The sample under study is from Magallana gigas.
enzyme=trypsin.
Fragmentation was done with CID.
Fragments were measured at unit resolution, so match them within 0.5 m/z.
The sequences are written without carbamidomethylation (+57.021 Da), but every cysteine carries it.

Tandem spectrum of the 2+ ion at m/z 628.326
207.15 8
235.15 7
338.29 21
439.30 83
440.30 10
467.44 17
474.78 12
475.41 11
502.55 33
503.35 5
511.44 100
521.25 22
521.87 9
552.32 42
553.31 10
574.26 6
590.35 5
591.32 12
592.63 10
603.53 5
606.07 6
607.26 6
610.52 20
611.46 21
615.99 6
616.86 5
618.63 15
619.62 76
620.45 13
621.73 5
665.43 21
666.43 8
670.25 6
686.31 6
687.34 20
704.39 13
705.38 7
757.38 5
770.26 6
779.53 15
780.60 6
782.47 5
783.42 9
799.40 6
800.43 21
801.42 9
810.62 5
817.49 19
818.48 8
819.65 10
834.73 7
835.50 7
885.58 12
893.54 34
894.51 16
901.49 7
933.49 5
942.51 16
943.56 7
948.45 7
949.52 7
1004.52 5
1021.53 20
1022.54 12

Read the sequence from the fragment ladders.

For the precursor at m/z 628.326 in charge state 2+, the neutral mass is 1254.637 Da.

y series, read from the C-terminus, starting from water plus a proton (19.018):
y2 338.29: +319.27 = maybe R + Y; order not shown
y3 439.30: +101.01 = T
y4 552.32: +113.02 = L/I
y5 665.43: +113.11 = L/I
y6 779.53: +114.10 = N
y7 893.54: +114.01 = N
y8 1021.53: +127.99 = K/Q
Final y -> MH+: 234.11 = maybe A + Y, or F + S, or H + P, or M(+15.99) + S; order not shown

b fragments, read from the N-terminus, starting with one proton (1.007):
b2 235.15: +234.14 = maybe A + Y, or F + S, or H + P, or M(+15.99) + S; order not shown
b? 591.32: +356.17 = an unread stretch
b? 704.39: +113.07 = L/I
b? 817.49: +113.10 = L/I
MH+ minus water minus the last b ion: 420.14 = an unread stretch

Putting the steps together: [234.14](K/Q)NNLLT[319.27]. This is not a full sequence. Each L may be isoleucine.

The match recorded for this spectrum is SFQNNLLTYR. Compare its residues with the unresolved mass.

- SF: calculated 234.100, observed 234.14
- YR: calculated 319.164, observed 319.27
Whole peptide: calculated 1254.636 Da, measured 1254.637.

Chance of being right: 99%
Annotated peaks: 207.15 a2 | 235.15 b2 | 338.29 y2 | 439.30 y3 | 440.30 y3 13C | 502.55 y8-H2O(2+) | 511.44 y8(2+) | 552.32 y4 | 553.31 y4 13C | 574.26 b5-NH3 | 591.32 b5 | 619.62 prec-H2O(2+) | 665.43 y5 | 666.43 y5 13C | 686.31 b6-H2O | 687.34 b6-NH3 | 704.39 b6 | 705.38 b6 13C | 779.53 y6 | 780.60 y6 13C | 799.40 b7-H2O | 800.43 b7-NH3 | 801.42 b7-NH3 13C | 817.49 b7 | 818.48 b7 13C | 893.54 y7 | 894.51 y7 13C | 901.49 b8-NH3 | 1004.52 y8-NH3 | 1021.53 y8 | 1022.54 y8 13C